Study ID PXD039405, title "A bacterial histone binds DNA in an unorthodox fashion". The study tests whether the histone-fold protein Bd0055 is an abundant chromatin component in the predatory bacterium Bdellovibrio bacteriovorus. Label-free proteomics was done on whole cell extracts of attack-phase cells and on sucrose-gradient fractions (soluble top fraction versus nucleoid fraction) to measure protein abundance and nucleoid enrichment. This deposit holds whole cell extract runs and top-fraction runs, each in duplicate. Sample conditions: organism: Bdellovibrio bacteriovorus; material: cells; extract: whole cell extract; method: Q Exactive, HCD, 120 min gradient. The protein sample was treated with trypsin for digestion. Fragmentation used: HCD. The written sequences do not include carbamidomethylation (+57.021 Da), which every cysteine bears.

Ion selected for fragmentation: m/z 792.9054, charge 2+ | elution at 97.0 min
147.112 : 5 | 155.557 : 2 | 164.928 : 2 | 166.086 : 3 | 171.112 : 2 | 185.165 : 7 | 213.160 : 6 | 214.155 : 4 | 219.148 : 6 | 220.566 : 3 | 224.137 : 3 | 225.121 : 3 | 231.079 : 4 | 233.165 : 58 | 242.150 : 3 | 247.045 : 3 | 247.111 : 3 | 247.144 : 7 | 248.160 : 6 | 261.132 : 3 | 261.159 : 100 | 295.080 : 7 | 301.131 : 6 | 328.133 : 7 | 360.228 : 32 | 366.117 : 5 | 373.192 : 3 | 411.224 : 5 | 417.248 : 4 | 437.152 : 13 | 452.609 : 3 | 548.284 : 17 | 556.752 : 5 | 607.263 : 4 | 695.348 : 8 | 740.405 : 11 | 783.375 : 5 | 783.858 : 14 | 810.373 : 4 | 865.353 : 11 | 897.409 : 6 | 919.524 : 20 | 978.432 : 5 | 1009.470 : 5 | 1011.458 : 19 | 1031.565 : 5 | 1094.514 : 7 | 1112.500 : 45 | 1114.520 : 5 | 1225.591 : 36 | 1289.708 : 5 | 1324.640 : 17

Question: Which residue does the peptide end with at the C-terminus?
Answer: Lysine, written K.

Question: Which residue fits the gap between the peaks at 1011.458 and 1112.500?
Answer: Between the peaks lies a gap of 101.042, matching threonine (T), for which the residue mass is 101.048.

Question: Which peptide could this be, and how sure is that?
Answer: IFVLTNSDFHYTK, very high, 99%

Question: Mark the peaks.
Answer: 261.159 is b2 | 233.165 is a2 | 1112.500 is y9 | 1225.591 is y10 | 360.228 is b3 | 1011.458 is y8 | 548.284 is y4 | 1324.640 is y11 | 695.348 is y5 | 247.144 is FV internal | 185.165 is VL-CO internal | 897.409 is y7 | 301.131 is HY internal | 248.160 is y2 | 219.148 is FV-CO internal | 213.160 is VL internal | 147.112 is y1 | 411.224 is y3 | 556.752 is y9²⁺ | 810.373 is y6

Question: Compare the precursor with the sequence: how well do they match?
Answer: By calculation the m/z is 792.9065, which means an error of -1.4 ppm.

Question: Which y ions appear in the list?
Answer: y1, y2, y3, y4, y5, y6, y7, y8, y9, y10 and y11.

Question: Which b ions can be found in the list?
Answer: b2 and b3.